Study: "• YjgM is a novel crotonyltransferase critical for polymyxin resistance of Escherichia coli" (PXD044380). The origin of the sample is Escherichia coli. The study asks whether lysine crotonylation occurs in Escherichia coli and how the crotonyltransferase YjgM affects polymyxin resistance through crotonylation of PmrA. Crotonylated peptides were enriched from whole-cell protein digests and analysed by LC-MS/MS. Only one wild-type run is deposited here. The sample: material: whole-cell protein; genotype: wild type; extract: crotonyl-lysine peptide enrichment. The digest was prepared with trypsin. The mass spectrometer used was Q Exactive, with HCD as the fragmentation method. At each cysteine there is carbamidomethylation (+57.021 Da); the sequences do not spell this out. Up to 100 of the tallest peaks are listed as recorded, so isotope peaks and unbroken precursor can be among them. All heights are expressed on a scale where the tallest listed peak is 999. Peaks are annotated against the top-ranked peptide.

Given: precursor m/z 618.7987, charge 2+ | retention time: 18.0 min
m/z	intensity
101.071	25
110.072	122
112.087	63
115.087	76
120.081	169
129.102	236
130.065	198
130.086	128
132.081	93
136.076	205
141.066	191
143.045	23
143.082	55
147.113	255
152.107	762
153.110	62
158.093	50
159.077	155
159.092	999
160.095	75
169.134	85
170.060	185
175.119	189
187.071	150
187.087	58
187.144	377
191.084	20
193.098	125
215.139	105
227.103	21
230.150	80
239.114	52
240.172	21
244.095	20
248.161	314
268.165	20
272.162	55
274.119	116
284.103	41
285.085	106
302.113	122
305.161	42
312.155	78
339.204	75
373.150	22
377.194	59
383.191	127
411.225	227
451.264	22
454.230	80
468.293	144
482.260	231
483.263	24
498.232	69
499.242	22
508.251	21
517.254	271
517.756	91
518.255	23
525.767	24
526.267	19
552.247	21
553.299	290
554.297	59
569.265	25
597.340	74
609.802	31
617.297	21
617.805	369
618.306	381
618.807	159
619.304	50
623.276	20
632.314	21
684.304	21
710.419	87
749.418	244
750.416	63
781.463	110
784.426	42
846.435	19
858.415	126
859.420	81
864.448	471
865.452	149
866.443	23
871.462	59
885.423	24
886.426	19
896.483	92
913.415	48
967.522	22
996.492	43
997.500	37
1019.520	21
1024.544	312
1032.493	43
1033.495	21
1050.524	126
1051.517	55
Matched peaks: 147.113 y1 +K; 248.161 y2 +T; 411.225 y3 +Y; 482.260 y4 +A; 553.299 y5 +A; 749.418 y6 +K[Crotonyl]; 864.448 y7 +D; 1050.524 y8 +W; 525.767 y8^2; 187.071 b2 +AD; 373.150 b3 +W; 684.304 b5 +DK[Crotonyl]; 129.102 y1-H2O; 130.086 y1-NH3; 230.150 y2-H2O; 846.435 y7-H2O; 517.254 y8-NH3^2; 159.077 a2; 115.087 int. AA-CO; 143.082 int. AA; 240.172 int. K[Crotonyl]A-CO; 268.165 int. K[Crotonyl]A; 274.119 int. DW-CO; 302.113 int. DW; 312.155 int. DK[Crotonyl]; 339.204 int. K[Crotonyl]AA; 383.191 int. DK[Crotonyl]A; 454.230 int. DK[Crotonyl]AA; 498.232 int. WDK[Crotonyl]; 136.076 imm(Y); 159.092 imm(W); 160.095 imm(W)+i; 483.263 y4+i; 517.756 y8-NH3^2+i; 518.255 y8-NH3^2+2i; 526.267 y8^2+i; 554.297 y5+i; 750.416 y6+i; 865.452 y7+i
Possible sequences: {"ADWDK[Crotonyl]AAYTK": "very high"}
Mods: crotonylation on K5 | Mass error: +0.5 ppm | Share of listed intensity explained: 49% | Bonds covered: 8 of 9 | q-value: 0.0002 | Protein's organism: Escherichia coli | Observed mass: 1235.583 Da